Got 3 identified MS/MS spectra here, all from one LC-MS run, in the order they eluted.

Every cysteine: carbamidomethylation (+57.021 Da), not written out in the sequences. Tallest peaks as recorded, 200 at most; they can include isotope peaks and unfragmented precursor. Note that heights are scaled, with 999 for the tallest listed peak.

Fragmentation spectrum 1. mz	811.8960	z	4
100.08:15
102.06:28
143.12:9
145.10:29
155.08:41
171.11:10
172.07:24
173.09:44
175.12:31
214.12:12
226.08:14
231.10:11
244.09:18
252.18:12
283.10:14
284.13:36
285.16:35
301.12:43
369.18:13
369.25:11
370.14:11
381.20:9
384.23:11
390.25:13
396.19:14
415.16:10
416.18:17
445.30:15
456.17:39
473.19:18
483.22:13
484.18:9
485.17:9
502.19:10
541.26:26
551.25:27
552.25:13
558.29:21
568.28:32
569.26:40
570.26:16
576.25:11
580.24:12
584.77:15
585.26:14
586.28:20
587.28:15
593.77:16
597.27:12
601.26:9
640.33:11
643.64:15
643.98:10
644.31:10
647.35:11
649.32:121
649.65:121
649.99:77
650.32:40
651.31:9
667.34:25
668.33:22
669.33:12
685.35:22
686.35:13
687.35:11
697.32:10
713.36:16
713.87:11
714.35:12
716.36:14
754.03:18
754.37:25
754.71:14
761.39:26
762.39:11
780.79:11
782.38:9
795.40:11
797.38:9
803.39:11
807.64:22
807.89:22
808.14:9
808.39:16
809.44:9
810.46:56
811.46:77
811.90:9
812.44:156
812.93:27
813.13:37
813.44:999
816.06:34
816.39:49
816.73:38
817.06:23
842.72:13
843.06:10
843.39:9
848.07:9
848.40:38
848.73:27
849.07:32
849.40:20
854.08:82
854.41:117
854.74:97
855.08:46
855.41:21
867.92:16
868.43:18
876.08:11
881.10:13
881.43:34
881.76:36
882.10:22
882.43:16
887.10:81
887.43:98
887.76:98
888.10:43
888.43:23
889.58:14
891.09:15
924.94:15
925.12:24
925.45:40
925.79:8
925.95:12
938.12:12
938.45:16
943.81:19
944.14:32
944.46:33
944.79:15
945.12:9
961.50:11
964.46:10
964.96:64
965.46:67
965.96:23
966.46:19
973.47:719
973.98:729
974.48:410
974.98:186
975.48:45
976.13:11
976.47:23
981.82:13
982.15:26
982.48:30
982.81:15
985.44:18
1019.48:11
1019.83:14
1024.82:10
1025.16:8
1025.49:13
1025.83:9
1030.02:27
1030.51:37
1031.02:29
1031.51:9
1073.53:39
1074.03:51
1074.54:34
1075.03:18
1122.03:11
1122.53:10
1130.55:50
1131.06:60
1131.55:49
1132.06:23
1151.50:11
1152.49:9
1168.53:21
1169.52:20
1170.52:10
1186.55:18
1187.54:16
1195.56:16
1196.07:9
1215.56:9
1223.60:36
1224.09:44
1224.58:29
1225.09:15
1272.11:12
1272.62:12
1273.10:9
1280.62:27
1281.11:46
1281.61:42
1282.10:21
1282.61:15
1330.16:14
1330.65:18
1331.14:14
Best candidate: ATENGLVNGENSIPNGTRSENESLNQESKR (almost certain, 99%)
Peaks accounted for: 102.06 -> Imm-E, 143.12 -> GL-CO internal, 145.10 -> a2, 155.08 -> b2-H2O, 171.11 -> GL internal, 172.07 -> NG internal, 173.09 -> b2, 175.12 -> y1, 214.12 -> VN internal, 226.08 -> EN-H2O internal, 231.10 -> TE internal, 244.09 -> EN internal, 283.10 -> ENG-H2O internal, 284.13 -> b3-H2O, 285.16 -> NGL internal, 301.12 -> ENG internal, 381.20 -> y6++, 384.23 -> NGLV internal, 390.25 -> y3, 415.16 -> NGEN internal, 416.18 -> b4, 456.17 -> b5-NH3, 558.29 -> a6, 568.28 -> b6-H2O, 569.26 -> b6-NH3, 570.26 -> b6-NH3 13C, 586.28 -> b6, 587.28 -> b6 13C, 647.35 -> y5, 649.32 -> y17+++, 649.65 -> y17+++ 13C, 649.99 -> y17+++ 13C2, 650.32 -> y17+++ 13C3, 667.34 -> b7-H2O, 668.33 -> b7-NH3, 685.35 -> b7, 686.35 -> b7 13C, 754.03 -> y20+++, 754.37 -> y20+++ 13C, 754.71 -> y20+++ 13C2, 761.39 -> y6, 782.38 -> b8-NH3, 807.64 -> precursor-NH3++++, 807.89 -> precursor-NH3++++ 13C, 808.14 -> precursor-NH3++++ 13C2, 808.39 -> precursor-NH3++++ 13C3, 816.06 -> y22+++, 816.39 -> y22+++ 13C, 816.73 -> y22+++ 13C2, 817.06 -> y22+++ 13C3, 854.08 -> y23+++, 854.41 -> y23+++ 13C, 854.74 -> y23+++ 13C2, 855.08 -> y23+++ 13C3, 867.92 -> y15++, 868.43 -> y15++ 13C, 887.10 -> y24+++, 887.43 -> y24+++ 13C, 887.76 -> y24+++ 13C2, 888.10 -> y24+++ 13C3, 924.94 -> y16++, 943.81 -> y26+++, 944.14 -> y26+++ 13C, 944.46 -> y26+++ 13C2, 944.79 -> y26+++ 13C3, 961.50 -> y8, 964.46 -> y17-H2O++, 964.96 -> y17-NH3++, 965.46 -> y17-NH3++ 13C, 965.96 -> y17-NH3++ 13C2, 966.46 -> y17-NH3++ 13C3, 973.47 -> y17++, 973.98 -> y17++ 13C, 974.48 -> y17++ 13C2, 974.98 -> y17++ 13C3, 981.82 -> y27+++, 982.15 -> y27+++ 13C, 982.48 -> y27+++ 13C2, 982.81 -> y27+++ 13C3, 1024.82 -> y28+++, 1025.16 -> y28+++ 13C, 1025.49 -> y28+++ 13C2, 1025.83 -> y28+++ 13C3, 1030.02 -> y18++, 1030.51 -> y18++ 13C, 1031.02 -> y18++ 13C2, 1031.51 -> y18++ 13C3, 1073.53 -> y19++, 1074.03 -> y19++ 13C, 1074.54 -> y19++ 13C2, 1075.03 -> y19++ 13C3, 1122.03 -> y20-NH3++, 1122.53 -> y20-NH3++ 13C, 1130.55 -> y20++, 1131.06 -> y20++ 13C, 1131.55 -> y20++ 13C2, 1132.06 -> y20++ 13C3, 1168.53 -> b12-H2O, 1169.52 -> b12-H2O 13C, 1170.52 -> b12-H2O 13C2, 1223.60 -> y22++, 1224.09 -> y22++ 13C, 1224.58 -> y22++ 13C2, 1225.09 -> y22++ 13C3, 1272.11 -> y23-NH3++, 1272.62 -> y23-NH3++ 13C, 1280.62 -> y23++

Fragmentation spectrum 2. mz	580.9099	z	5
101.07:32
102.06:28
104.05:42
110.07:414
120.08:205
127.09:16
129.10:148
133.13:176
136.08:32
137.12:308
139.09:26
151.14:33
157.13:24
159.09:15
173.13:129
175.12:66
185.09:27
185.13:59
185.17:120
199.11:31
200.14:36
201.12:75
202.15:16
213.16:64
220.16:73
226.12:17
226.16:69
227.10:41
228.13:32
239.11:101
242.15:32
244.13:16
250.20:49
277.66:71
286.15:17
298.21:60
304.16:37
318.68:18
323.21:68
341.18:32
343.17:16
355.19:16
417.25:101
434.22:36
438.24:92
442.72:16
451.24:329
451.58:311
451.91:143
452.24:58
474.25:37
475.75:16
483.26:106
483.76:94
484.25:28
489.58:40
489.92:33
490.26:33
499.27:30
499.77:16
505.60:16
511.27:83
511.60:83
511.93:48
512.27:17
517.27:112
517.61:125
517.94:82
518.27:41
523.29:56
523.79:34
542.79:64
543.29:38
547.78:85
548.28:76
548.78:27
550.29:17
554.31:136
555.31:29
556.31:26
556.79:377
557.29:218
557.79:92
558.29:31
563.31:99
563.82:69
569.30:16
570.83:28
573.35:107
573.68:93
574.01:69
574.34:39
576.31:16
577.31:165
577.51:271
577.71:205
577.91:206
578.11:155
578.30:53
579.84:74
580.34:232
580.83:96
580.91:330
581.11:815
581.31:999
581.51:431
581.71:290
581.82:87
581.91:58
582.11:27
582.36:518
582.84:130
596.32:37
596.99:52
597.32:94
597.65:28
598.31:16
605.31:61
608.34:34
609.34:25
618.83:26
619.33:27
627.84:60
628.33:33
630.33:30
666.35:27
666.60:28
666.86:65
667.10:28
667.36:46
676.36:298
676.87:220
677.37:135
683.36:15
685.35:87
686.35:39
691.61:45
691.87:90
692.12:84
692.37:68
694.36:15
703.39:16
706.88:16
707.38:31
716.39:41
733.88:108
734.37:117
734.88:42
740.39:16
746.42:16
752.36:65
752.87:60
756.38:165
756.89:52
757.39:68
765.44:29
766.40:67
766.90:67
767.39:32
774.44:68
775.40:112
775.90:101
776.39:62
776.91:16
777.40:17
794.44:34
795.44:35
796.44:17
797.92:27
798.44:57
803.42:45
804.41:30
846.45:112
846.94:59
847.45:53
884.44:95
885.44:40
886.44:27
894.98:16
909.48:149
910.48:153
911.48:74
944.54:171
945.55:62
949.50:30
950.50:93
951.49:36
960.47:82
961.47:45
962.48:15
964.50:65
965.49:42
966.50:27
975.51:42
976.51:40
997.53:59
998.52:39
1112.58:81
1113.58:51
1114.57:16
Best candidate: HTQIRPTMFPPKDPEKLQAMHLER (almost certain, 99%)
Peaks accounted for: 101.07 -> Imm-Q, 102.06 -> Imm-E, 104.05 -> Imm-M, 110.07 -> Imm-H, 120.08 -> Imm-F, 175.12 -> y1, 199.11 -> PT internal, 226.16 -> PK internal, 227.10 -> PE internal, 239.11 -> b2, 242.15 -> QI internal, 244.13 -> KD internal, 277.66 -> y4++, 286.15 -> y2-H2O, 304.16 -> y2, 318.68 -> b5++, 323.21 -> PPK internal, 341.18 -> PKD internal, 343.17 -> y5++, 417.25 -> y3, 434.22 -> y7-NH3++, 438.24 -> PPKD internal, 442.72 -> y7++, 451.24 -> y11+++, 451.58 -> y11+++ 13C, 451.91 -> y11+++ 13C2, 452.24 -> y11+++ 13C3, 474.25 -> b8-H2O++, 483.26 -> b8++, 483.76 -> b8++ 13C, 489.58 -> y12+++, 489.92 -> y12+++ 13C, 490.26 -> y12+++ 13C2, 499.27 -> y8++, 499.77 -> y8++ 13C, 517.27 -> b13+++, 517.61 -> b13+++ 13C, 517.94 -> b13+++ 13C2, 518.27 -> b13+++ 13C3, 547.78 -> b9-H2O++, 548.28 -> b9-H2O++ 13C, 548.78 -> b9-H2O++ 13C2, 554.31 -> y4, 555.31 -> y4 13C, 556.79 -> b9++, 557.29 -> b9++ 13C, 557.79 -> b9++ 13C2, 558.29 -> b9++ 13C3, 563.31 -> y9++, 563.82 -> y9++ 13C, 577.31 -> precursor-H2O^5, 577.51 -> precursor-NH3^5, 577.71 -> precursor-NH3^5 13C, 577.91 -> precursor-NH3^5 13C2, 578.11 -> precursor-NH3^5 13C3, 580.91 -> precursor^5, 581.11 -> precursor^5 13C, 581.31 -> precursor^5 13C2, 581.51 -> precursor^5 13C3, 596.99 -> y15+++, 597.32 -> y15+++ 13C, 597.65 -> y15+++ 13C2, 605.31 -> b10++, 618.83 -> y10-H2O++, 619.33 -> b5-NH3, 627.84 -> y10++, 676.36 -> y11++, 676.87 -> y11++ 13C, 677.37 -> y11++ 13C2, 685.35 -> y5, 686.35 -> y5 13C, 716.39 -> b6-NH3, 733.88 -> y12++, 756.38 -> y6, 757.39 -> y6 13C, 766.40 -> b13-H2O++, 766.90 -> b13-H2O++ 13C, 775.40 -> b13++, 775.90 -> b13++ 13C, 797.92 -> y13++, 846.45 -> y14++, 846.94 -> y14++ 13C, 847.45 -> y14++ 13C2, 884.44 -> y7, 885.44 -> y7 13C, 886.44 -> y7 13C2, 894.98 -> y15++, 909.48 -> b23+++, 965.49 -> b8, 966.50 -> b8 13C, 997.53 -> y8, 998.52 -> y8 13C, 1112.58 -> b9, 1113.58 -> b9 13C

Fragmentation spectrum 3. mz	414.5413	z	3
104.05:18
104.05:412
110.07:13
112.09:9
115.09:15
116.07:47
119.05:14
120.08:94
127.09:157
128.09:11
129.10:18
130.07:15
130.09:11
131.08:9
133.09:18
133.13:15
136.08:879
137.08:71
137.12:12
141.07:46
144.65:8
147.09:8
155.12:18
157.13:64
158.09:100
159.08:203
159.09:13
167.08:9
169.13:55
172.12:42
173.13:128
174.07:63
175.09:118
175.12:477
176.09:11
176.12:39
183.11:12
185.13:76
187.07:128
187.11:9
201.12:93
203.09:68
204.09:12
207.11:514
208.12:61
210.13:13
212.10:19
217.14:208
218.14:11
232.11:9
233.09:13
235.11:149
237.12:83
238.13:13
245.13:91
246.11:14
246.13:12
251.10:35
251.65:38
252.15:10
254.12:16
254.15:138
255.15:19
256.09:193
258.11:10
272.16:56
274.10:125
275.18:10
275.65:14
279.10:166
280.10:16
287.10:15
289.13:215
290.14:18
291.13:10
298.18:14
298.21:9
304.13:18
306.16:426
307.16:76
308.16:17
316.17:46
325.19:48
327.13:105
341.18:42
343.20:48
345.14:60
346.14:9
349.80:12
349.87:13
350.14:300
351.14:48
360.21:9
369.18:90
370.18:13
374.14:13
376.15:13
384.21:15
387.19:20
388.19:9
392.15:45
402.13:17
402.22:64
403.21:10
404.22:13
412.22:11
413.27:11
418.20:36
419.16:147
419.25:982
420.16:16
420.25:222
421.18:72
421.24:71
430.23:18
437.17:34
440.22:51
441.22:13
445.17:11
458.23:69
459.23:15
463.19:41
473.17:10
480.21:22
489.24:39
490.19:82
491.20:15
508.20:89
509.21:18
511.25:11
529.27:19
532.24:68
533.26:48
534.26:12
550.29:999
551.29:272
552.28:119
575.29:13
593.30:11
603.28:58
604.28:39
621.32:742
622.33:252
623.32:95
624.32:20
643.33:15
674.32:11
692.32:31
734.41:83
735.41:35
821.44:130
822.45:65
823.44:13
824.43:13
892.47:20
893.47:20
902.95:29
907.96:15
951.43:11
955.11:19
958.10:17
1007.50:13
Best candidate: AYDASLAMLMR (almost certain, 99%)
Peaks accounted for: 104.05 -> Imm-M, 112.09 -> Imm-R-NH3, 131.08 -> AS-CO internal, 136.08 -> Imm-Y, 137.08 -> Imm-Y 13C, 141.07 -> AS-H2O internal, 157.13 -> LA-CO internal, 158.09 -> y1-NH3, 159.08 -> AS internal, 173.13 -> SL-CO internal, 175.09 -> AM-CO internal, 175.12 -> y1, 176.09 -> AM-CO internal 13C, 176.12 -> y1 13C, 183.11 -> SL-H2O internal, 185.13 -> LA internal, 187.07 -> DA internal, 201.12 -> SL internal, 203.09 -> AM internal, 204.09 -> AM internal 13C, 207.11 -> a2, 208.12 -> a2 13C, 210.13 -> y3++, 217.14 -> ML-CO internal, 218.14 -> ML-CO internal 13C, 235.11 -> b2, 245.13 -> ML internal, 251.10 -> YD-CO internal, 254.15 -> ASL-H2O internal, 255.15 -> ASL-H2O internal 13C, 256.09 -> DAS-H2O internal, 272.16 -> ASL internal, 274.10 -> DAS internal, 275.65 -> y4++, 279.10 -> YD internal, 280.10 -> YD internal 13C, 289.13 -> y2-NH3, 290.14 -> y2-NH3 13C, 306.16 -> y2, 307.16 -> y2 13C, 316.17 -> LAM internal, 343.20 -> ASLA internal, 350.14 -> b3, 351.14 -> b3 13C, 387.19 -> DASL internal, 388.19 -> DASL internal 13C, 402.22 -> y3-NH3, 419.25 -> y3, 420.25 -> y3 13C, 421.18 -> b4, 437.17 -> YDAS internal, 480.21 -> a5, 490.19 -> b5-H2O, 491.20 -> b5-H2O 13C, 508.20 -> b5, 509.21 -> b5 13C, 533.26 -> y4-NH3, 534.26 -> y4-NH3 13C, 550.29 -> y4, 551.29 -> y4 13C, 603.28 -> b6-H2O, 604.28 -> b6-H2O 13C, 621.32 -> y5, 622.33 -> y5 13C, 623.32 -> y5 13C2, 674.32 -> b7-H2O, 692.32 -> b7, 734.41 -> y6, 735.41 -> y6 13C, 821.44 -> y7, 1007.50 -> y9

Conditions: Species: Homo sapiens. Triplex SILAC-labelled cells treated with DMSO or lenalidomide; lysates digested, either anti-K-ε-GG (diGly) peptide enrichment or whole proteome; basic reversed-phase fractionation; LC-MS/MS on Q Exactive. Conditions of this sample: extract: whole proteome; method: triplex SILAC (light/medium/heavy), basic reversed-phase fractionation, Q Exactive; silac mix: light DMSO, medium lenalidomide 1 uM, heavy lenalidomide 10 uM; fraction: 14. The proteins were cleaved with trypsin. These are HCD spectra.